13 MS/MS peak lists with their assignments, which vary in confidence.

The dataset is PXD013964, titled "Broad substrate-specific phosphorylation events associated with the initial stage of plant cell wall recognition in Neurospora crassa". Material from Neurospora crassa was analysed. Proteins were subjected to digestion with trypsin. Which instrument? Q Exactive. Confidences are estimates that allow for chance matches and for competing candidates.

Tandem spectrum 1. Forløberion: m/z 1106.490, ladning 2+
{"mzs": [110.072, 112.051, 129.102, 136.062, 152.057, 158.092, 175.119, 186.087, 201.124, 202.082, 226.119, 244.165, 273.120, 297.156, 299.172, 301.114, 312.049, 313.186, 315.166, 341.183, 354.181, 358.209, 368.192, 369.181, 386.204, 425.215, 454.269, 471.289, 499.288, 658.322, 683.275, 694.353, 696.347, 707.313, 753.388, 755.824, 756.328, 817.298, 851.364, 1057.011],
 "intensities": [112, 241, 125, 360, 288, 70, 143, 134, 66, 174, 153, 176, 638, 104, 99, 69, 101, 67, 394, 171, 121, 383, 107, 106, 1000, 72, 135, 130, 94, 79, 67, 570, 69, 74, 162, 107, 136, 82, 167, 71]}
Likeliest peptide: ISNAIPS(+79.97)PQQASSPAGSQS(+79.97)PK - 0.55; or ISNAIPSPQQASS(+79.97)PAGSQS(+79.97)PK - 0.25; or ISNAIPSPQQAS(+79.97)SPAGSQS(+79.97)PK - 0.10; or another sequence or form - 0.10
The fragments leave the site open.
Peak annotations, assuming the first: 129.102 y1-18; 201.124 b2; 226.119 internal PAG; 244.165 y2; 273.120 internal SNA; 297.156 b3-18; 299.172 internal NAI; 313.186 y3-98; 315.166 b3; 358.209 a4; 368.192 b4-18; 369.181 b4-17; 386.204 b4; 425.215 internal PQQA; 471.289 a5; 499.288 b5; 683.275 y6; 753.388 y8-98; 851.364 y8

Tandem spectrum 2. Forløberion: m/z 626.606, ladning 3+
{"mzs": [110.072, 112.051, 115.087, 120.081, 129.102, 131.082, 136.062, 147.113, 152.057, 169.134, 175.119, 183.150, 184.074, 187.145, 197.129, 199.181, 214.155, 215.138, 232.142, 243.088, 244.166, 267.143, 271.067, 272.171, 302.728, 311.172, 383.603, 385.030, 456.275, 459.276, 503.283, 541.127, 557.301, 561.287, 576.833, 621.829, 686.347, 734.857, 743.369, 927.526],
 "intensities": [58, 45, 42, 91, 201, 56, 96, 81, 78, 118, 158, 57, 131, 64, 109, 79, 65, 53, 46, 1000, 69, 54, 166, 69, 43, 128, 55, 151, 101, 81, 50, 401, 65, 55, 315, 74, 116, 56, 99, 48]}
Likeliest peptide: T(+79.97)LNEESDLVGS(+79.97)LERR - 0.75; or T(+79.97)LNEES(+79.97)DLVGSLERR - 0.15
The fragments leave the site open.
Peak annotations, assuming the first: 175.119 y1; 197.129 b2-98; 311.172 b3-98; 456.275 y8-98^2+; 557.301 y10-98^2+; 621.829 y11-98^2+; 686.347 y12-98^2+; 743.369 y13-98^2+

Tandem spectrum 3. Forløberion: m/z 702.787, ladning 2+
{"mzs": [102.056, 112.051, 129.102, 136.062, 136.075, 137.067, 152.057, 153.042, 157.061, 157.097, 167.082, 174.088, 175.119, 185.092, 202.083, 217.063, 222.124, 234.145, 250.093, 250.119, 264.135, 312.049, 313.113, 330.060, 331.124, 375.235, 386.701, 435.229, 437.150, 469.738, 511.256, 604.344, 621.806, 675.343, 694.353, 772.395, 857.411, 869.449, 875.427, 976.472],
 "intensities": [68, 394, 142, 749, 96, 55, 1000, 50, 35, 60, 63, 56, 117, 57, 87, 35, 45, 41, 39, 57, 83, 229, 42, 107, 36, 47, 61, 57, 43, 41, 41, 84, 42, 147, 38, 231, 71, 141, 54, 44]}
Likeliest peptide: NSETS(+79.97)SDTQSIR - 0.45; or NSETSS(+79.97)DTQSIR - 0.30; or NSET(+79.97)SSDTQSIR - 0.15
The fragments leave the site open.
Peak annotations, assuming the first: 102.056 immonium E; 174.088 a2; 175.119 y1; 202.083 b2; 313.113 b3-18; 331.124 b3; 375.235 y3; 604.344 y5; 875.427 y8-98; 976.472 y9-98

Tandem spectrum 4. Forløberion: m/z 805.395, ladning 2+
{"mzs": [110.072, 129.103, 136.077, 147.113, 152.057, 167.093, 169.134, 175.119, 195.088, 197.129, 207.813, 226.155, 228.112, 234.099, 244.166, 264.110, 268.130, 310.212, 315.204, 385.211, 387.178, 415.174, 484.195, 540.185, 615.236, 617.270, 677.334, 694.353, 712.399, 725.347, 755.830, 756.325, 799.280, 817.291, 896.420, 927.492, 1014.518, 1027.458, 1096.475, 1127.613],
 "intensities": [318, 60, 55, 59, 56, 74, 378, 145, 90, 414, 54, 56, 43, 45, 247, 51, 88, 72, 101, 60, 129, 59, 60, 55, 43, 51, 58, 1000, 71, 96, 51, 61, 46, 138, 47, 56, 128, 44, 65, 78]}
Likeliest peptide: STPVISSQGS(+79.97)GTIAPK - 0.45; or STPVISSQGSGT(+79.97)IAPK - 0.25; or STPVISS(+79.97)QGSGTIAPK - 0.15; or another sequence or form - 0.15
The fragments leave the site open.
Peak annotations, assuming the first: 129.103 y1-18; 147.113 y1; 226.155 y2-18; 244.166 y2; 268.130 b3-18; 315.204 y3; 385.211 b4; 712.399 y8-98; 927.492 y10-98; 1014.518 y11-98; 1127.613 y12-98

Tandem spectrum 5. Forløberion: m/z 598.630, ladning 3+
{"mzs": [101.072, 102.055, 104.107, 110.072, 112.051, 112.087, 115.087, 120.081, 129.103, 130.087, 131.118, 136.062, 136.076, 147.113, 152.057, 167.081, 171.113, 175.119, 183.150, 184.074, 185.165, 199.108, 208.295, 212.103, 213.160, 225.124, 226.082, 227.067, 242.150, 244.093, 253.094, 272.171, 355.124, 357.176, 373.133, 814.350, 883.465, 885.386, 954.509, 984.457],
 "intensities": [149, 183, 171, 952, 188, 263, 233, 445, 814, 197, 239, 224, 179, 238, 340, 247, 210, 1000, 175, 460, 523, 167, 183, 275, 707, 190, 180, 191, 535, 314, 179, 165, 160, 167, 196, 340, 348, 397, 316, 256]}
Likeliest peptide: S(+79.97)PMSRPPPLPPTSPPR - 0.55; or another sequence or form - 0.45
Peak annotations: 112.087 immonium R-17; 167.081 b2-98; 175.119 y1; 272.171 y2

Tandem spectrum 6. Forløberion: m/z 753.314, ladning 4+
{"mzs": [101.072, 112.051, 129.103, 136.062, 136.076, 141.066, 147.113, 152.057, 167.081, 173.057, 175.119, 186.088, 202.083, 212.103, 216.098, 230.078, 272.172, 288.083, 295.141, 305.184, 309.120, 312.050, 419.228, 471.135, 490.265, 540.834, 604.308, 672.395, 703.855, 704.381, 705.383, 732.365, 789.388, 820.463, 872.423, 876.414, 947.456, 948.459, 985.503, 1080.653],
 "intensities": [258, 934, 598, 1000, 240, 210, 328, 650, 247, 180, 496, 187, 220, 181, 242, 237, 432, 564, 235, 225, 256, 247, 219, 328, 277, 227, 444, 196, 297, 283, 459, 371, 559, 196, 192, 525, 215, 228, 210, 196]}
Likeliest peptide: GDDMEVDNAPLS(+79.97)PQQEDAAASGGANANSAK - 0.90
Peak annotations: 101.072 immonium Q; 129.103 y1-18; 147.113 y1; 173.057 b2; 186.088 internal GGA; 202.083 internal SGG; 216.098 internal ASG; 288.083 b3; 305.184 y3; 419.228 y4; 490.265 y5; 604.308 y6; 732.365 y8; 789.388 y9; 876.414 y10; 947.456 y11; 948.459 y11 isotope

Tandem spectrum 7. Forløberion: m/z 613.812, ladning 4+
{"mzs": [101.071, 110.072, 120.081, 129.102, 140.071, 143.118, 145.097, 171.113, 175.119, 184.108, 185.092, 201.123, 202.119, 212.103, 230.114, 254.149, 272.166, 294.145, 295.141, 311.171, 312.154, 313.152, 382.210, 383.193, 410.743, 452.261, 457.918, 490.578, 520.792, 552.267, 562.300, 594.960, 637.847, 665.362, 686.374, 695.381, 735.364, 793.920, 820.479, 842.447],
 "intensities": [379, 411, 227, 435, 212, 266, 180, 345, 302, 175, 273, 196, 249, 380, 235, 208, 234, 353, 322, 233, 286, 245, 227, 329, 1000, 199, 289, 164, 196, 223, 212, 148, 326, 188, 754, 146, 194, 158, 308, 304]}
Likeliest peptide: QTVAVTAPSQPPHHT(+79.97)PPRPTPR - 0.90
Peak annotations: 101.071 a1; 110.072 immonium H; 143.118 internal VA-28; 171.113 internal VA; 175.119 y1; 185.092 internal PS; 201.123 internal TV; 202.119 a2; 212.103 b2-18; 230.114 b2; 295.141 internal PSQ-18; 311.171 b3-18; 312.154 b3-17; 313.152 internal PSQ; 382.210 b4-18; 383.193 b4-17; 410.743 y7^2+; 452.261 y4-18; 490.578 y12^3+; 520.792 y9-98^2+; 637.847 y11-98^2+; 686.374 y12-98^2+; 735.364 y12^2+; 793.920 y14-98^2+; 820.479 y7; 842.447 y15-98^2+

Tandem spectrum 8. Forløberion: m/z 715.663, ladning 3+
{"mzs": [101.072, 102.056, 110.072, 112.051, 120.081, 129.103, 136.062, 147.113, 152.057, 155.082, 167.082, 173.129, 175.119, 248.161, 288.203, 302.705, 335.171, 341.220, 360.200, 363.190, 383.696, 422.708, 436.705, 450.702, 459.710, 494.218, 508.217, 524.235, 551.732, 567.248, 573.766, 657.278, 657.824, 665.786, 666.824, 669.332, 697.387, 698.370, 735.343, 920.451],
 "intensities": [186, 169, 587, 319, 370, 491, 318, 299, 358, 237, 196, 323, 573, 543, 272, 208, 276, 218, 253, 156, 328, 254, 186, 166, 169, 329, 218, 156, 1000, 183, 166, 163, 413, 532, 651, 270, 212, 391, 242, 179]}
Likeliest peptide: VLS(+79.97)RPESNFDPGPPPDGGAR - 0.50; or VLSRPES(+79.97)NFDPGPPPDGGAR - 0.35
The fragments leave the site open.
Peak annotations, assuming the first: 102.056 immonium E; 120.081 immonium F; 175.119 y1; 335.171 y7^2+; 360.200 y4; 383.696 y8^2+; 669.332 y7; 920.451 y10

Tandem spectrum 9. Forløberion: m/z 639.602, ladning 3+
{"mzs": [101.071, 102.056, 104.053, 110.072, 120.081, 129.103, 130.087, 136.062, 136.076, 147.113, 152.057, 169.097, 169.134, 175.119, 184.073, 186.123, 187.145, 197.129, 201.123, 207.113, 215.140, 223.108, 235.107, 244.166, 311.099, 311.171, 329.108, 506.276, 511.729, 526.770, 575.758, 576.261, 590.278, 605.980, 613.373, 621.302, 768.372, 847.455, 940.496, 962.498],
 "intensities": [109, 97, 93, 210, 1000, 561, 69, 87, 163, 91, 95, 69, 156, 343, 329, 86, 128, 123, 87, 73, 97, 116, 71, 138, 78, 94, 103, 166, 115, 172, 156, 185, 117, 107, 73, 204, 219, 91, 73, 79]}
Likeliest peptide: SGS(+79.97)DFFQDGKFDTVMR - 0.45; or S(+79.97)GSDFFQDGKFDTVMR - 0.40
The fragments leave the site open.
Peak annotations, assuming the first: 101.071 immonium Q; 104.053 immonium M; 120.081 immonium F; 175.119 y1; 329.108 b4-98; 506.276 y4; 590.278 y10-17^2+; 621.302 y5; 768.372 y6

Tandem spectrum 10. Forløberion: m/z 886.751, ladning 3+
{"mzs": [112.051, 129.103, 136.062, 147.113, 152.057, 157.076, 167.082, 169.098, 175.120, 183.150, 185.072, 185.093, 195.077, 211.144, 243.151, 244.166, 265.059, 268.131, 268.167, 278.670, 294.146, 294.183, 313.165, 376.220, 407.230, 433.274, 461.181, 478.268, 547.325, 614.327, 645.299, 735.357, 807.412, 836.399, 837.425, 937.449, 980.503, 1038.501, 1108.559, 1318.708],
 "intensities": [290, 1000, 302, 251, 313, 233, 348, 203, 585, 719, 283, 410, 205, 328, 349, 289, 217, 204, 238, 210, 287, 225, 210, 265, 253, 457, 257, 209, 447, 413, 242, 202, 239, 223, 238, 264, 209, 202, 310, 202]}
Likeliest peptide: MEPS(+79.97)PVLAPITTTTTTTTTEETQK - 0.55; or MEPSPVLAPITTT(+79.97)TTTTTTEETQK - 0.10; or MEPSPVLAPITTTT(+79.97)TTTTTEETQK - 0.10; or MEPSPVLAPITTTTT(+79.97)TTTTEETQK - 0.05; or another sequence or form - 0.20
The fragments leave the site open.
Peak annotations, assuming the first: 129.103 y1-18; 147.113 y1; 376.220 y3; 735.357 y6; 807.412 b8-98; 836.399 y7; 937.449 y8; 1038.501 y9

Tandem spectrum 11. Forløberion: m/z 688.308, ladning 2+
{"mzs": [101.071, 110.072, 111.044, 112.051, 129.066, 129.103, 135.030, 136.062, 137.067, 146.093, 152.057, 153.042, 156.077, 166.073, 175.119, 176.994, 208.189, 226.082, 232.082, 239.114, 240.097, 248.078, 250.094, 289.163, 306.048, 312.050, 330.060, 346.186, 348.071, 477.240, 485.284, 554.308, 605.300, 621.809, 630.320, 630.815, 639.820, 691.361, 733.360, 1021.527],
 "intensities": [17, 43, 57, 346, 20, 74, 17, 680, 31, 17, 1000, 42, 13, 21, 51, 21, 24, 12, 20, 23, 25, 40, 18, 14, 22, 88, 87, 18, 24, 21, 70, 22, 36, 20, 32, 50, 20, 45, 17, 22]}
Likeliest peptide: QQSGSVHS(+79.97)PVNR - 0.90
Peak annotations: 101.071 a1; 110.072 immonium H; 175.119 y1; 239.114 b2-18; 240.097 b2-17; 289.163 y2; 346.186 y6-98^2+; 485.284 y4; 554.308 y5-98; 691.361 y6-98; 1021.527 y10-98

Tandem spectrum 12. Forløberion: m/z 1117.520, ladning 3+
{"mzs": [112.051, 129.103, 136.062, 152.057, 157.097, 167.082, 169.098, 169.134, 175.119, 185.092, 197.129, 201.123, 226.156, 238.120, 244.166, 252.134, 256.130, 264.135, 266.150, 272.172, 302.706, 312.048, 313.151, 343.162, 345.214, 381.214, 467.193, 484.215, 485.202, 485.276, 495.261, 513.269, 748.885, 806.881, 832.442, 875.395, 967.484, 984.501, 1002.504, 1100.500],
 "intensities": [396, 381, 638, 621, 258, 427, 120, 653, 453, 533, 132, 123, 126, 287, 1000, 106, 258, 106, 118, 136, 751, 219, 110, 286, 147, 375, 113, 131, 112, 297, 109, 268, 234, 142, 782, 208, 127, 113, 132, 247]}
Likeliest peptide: LSSAAGEMQPNGSGAPSPVPSASGLST(+79.97)PTSTTTPK - 0.30; or LSSAAGEMQPNGSGAPSPVPSASGLS(+79.97)TPTSTTTPK - 0.25; or another sequence or form - 0.45
The fragments leave the site open.
Peak annotations, assuming the first: 129.103 y1-18; 201.123 b2; 226.156 y2-18; 238.120 internal APS-18; 244.166 y2; 256.130 internal APS; 313.151 internal SGAP; 343.162 internal PSAS; 345.214 y3; 381.214 internal PSPV; 484.215 internal PNGSGA; 513.269 internal PSASGL; 806.881 y16^2+; 832.442 y8; 875.395 b9; 1002.504 y10-98

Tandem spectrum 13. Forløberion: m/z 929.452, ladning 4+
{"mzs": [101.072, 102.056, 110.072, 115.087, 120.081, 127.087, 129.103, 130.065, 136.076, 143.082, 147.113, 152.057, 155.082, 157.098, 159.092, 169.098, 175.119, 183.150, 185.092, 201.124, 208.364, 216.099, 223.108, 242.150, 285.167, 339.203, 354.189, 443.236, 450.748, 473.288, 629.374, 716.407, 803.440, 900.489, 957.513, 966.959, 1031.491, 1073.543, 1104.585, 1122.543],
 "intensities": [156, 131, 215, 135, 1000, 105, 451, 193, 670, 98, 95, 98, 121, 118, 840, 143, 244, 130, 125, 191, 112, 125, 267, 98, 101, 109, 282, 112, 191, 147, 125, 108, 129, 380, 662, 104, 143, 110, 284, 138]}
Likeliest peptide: RQS(+79.97)PDLSSSLVRPNVTDEISYWFGPSSGVGLQR - 0.80; or another sequence or form - 0.20
Peak annotations: 101.072 immonium Q; 102.056 immonium E; 120.081 immonium F; 127.087 internal GP-28; 129.103 internal GV-28; 136.076 immonium Y; 155.082 internal GP; 157.098 internal GV; 159.092 immonium W; 175.119 y1; 185.092 internal PS; 201.124 internal LS; 242.150 internal LQ; 285.167 b2; 354.189 b3-98; 450.748 y9^2+; 473.288 y4; 629.374 y6; 716.407 y7; 803.440 y8; 900.489 y9; 957.513 y10; 966.959 b17^2+; 1031.491 b18^2+; 1104.585 y11; 1122.543 b20-18^2+